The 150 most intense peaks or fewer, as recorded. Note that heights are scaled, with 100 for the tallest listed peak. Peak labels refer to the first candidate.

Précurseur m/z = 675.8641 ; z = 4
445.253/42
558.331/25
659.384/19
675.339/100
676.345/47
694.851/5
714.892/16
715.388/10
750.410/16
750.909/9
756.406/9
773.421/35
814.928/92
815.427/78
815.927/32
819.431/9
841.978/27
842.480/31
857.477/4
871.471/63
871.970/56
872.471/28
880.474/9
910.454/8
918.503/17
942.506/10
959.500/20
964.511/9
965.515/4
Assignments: 814.928 b15^2+ | 815.427 b15^2+ isotope | 871.471 b16^2+ | 871.970 b16^2+ isotope | 445.253 y4 | 773.421 y7 | 815.927 b15^2+ 2nd isotope | 872.471 b16^2+ 2nd isotope | 558.331 y5 | 959.500 y8 | 659.384 y6 | 918.503 y16-H2O^2+ | 750.410 b14^2+ | 714.892 b13^2+ | 715.388 b13^2+ isotope | 964.511 b17^2+ | 750.909 b14^2+ isotope | 756.406 y7-NH3
Candidate: RALTYANGRPSLQAELWNTIAQAR [90%]
Modified residues: none | Chemical formula: C118H190N38O35 | Cleavages seen: 8 of 23 | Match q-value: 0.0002 | Protein: Uncharacterized protein (PP_4682, Q88DY6) | Position in protein: 223-246 | Organism: Pseudomonas putida

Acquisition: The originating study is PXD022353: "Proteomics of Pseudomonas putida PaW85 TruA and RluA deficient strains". The analysed material came from Pseudomonas putida KT2440. Experimental condition: strain: PaW85 (KT2440 isogenic); material: whole cells; genotype: truA deletion; medium: M9 glucose + casamino acids; time: mid-log phase. Enzyme used for proteolysis: trypsin. MS instrument: LTQ Orbitrap XL.